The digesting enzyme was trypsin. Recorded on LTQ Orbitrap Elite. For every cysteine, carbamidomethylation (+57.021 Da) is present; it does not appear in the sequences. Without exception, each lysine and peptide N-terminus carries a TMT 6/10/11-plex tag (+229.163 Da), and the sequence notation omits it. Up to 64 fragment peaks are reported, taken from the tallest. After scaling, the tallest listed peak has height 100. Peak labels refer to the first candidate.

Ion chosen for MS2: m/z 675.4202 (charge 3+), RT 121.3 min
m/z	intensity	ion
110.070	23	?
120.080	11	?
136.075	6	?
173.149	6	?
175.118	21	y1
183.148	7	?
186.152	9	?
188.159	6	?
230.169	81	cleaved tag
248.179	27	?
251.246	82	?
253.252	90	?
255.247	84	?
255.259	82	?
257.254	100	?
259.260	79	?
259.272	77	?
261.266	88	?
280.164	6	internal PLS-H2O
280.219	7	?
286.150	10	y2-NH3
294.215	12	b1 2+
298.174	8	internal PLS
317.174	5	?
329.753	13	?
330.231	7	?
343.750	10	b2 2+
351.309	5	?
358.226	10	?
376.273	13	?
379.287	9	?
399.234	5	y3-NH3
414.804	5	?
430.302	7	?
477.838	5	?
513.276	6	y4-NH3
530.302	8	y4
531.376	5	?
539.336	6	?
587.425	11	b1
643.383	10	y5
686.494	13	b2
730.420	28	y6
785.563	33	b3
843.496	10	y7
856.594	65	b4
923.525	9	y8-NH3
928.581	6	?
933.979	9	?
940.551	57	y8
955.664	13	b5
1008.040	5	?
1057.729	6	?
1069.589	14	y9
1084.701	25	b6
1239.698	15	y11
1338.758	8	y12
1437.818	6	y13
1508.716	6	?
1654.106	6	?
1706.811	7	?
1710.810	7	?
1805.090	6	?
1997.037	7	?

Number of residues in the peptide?
It has 14 residues.

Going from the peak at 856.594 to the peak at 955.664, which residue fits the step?
Peak-to-peak difference 99.070; matches valine (V), residue mass 99.068.

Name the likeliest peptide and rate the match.
- KVVAVEPLSINLQR (99%)

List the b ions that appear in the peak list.
b1, b2, b3, b4, b5 and b6.